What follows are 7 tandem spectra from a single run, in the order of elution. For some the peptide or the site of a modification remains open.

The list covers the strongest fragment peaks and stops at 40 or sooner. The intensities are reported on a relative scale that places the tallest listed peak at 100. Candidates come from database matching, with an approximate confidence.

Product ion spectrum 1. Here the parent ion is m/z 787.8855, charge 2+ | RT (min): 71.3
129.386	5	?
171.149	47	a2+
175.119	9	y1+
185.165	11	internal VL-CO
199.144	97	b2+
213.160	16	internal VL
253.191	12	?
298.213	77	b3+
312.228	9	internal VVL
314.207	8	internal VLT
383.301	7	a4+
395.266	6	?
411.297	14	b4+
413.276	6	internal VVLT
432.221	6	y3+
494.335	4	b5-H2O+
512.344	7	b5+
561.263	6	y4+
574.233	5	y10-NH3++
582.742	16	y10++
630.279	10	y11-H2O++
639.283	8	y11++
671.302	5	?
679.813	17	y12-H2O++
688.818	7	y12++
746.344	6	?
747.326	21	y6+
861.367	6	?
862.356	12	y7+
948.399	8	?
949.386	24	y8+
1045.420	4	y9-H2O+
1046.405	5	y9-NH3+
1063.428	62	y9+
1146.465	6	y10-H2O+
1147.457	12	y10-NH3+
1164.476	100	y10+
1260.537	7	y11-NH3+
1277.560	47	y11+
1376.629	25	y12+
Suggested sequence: VVVLTNSDGEEQQ(deam)R (low); alternatively VVVLTNSDGEEQ(deam)QR (low)
Positional isomers that this scan does not fully resolve.

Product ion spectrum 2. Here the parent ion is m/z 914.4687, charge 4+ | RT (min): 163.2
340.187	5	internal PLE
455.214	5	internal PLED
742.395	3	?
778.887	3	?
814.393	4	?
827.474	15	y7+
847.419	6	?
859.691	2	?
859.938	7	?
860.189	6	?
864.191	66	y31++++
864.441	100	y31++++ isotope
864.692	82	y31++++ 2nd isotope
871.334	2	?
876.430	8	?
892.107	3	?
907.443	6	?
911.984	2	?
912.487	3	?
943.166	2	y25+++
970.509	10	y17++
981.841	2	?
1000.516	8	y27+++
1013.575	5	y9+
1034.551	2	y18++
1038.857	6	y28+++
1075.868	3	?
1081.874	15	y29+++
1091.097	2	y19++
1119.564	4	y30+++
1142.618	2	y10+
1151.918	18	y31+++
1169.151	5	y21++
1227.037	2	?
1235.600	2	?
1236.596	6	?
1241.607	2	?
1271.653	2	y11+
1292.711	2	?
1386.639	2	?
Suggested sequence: SIPLEDGDEDFVGVIKPAKDKEEEVSPSLQVQR via the M+1 peak (high)
Theoretical neutral mass: 3652.8472 Da
Cleavages seen: 14 of 32
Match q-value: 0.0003

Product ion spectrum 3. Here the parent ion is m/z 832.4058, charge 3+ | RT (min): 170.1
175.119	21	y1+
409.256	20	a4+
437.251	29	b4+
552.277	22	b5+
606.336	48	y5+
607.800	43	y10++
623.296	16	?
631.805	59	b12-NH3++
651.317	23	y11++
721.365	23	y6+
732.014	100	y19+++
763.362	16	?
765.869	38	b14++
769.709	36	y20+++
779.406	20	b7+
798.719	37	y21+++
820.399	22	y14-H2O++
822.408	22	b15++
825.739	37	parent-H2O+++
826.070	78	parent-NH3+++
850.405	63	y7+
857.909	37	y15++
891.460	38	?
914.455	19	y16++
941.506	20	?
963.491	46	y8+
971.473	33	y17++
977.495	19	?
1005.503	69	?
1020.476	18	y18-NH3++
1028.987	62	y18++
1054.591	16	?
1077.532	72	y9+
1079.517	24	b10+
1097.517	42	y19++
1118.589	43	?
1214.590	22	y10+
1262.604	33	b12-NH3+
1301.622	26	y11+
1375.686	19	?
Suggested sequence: VSLHDNLGNELSHNIEDFNGLR via the M+2 peak (high)
Theoretical neutral mass: 2492.2044 Da
Cleavages seen: 16 of 21
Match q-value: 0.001

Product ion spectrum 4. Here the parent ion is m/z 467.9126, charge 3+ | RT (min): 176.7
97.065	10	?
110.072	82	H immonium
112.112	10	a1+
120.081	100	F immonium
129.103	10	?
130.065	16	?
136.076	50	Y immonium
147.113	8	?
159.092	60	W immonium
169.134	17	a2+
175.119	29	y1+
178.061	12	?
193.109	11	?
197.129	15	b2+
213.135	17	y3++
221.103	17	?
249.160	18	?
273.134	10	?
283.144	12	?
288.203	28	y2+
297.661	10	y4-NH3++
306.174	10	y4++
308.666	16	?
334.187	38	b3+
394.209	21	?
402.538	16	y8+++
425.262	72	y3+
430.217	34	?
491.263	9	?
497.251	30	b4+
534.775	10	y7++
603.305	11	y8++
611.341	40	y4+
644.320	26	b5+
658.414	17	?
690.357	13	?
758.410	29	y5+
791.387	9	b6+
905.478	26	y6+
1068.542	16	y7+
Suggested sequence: (+26)-IGHYFFWHLR (high)
Theoretical neutral mass: 1400.7142 Da
Cleavages seen: 8 of 9
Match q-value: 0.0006

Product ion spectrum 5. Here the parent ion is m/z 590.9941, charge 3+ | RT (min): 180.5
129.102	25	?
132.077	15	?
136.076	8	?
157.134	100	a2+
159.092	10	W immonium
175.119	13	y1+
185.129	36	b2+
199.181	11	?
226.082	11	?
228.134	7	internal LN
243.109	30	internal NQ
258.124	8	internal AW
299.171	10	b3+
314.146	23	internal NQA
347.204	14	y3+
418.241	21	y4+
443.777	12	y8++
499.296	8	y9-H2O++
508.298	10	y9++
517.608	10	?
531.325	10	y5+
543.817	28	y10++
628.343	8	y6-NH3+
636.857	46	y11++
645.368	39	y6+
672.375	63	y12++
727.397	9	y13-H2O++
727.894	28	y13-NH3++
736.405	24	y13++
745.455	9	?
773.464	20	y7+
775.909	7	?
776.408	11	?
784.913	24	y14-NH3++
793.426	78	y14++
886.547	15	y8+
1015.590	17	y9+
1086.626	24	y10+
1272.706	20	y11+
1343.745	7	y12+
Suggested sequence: ALNQAWAELKNLAATR via the M+1 peak (very high)
Theoretical neutral mass: 1768.9584 Da
Cleavages seen: 13 of 15
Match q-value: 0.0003

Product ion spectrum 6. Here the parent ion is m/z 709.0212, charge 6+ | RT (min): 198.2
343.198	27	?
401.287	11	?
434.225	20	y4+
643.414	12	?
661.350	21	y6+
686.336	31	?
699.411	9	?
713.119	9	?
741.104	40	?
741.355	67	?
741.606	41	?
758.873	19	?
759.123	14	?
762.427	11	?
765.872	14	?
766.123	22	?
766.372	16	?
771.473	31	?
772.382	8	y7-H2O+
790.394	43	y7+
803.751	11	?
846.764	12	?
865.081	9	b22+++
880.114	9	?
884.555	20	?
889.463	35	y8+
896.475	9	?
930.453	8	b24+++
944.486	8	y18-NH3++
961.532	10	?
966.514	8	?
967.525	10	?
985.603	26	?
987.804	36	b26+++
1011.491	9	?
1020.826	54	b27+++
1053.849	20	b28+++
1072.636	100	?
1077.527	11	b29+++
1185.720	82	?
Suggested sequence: SSNEVEDHRSEQQAFVKEELLHPVGDVVAQVENLGTEK via the M+2 peak (high)
Theoretical neutral mass: 4246.0778 Da
Cleavages seen: 10 of 37
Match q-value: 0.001

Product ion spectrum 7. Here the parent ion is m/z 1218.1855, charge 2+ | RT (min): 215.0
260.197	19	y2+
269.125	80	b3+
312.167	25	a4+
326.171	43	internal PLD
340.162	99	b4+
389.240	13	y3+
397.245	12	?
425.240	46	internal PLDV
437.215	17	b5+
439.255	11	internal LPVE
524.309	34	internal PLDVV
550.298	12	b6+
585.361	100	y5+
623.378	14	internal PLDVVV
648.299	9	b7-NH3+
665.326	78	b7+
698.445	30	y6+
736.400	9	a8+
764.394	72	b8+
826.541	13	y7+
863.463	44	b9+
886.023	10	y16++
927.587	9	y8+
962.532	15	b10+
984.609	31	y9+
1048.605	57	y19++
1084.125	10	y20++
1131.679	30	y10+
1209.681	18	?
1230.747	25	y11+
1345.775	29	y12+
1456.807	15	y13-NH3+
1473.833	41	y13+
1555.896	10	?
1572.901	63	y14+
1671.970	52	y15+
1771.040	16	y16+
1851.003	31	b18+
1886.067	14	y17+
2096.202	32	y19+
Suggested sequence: (+26)-AGNAPLDVVVQDVFGTKLPVELK (high)
Theoretical neutral mass: 2434.3472 Da
Cleavages seen: 18 of 22
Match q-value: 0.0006

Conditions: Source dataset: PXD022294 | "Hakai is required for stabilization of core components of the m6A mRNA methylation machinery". The biological source of the sample is Drosophila melanogaster. Experimental condition: strain: S2R+; material: cells; genotype: control knockdown (lacZ dsRNA). Enzymatic digestion was performed using trypsin. Measured on Q Exactive Plus (HCD).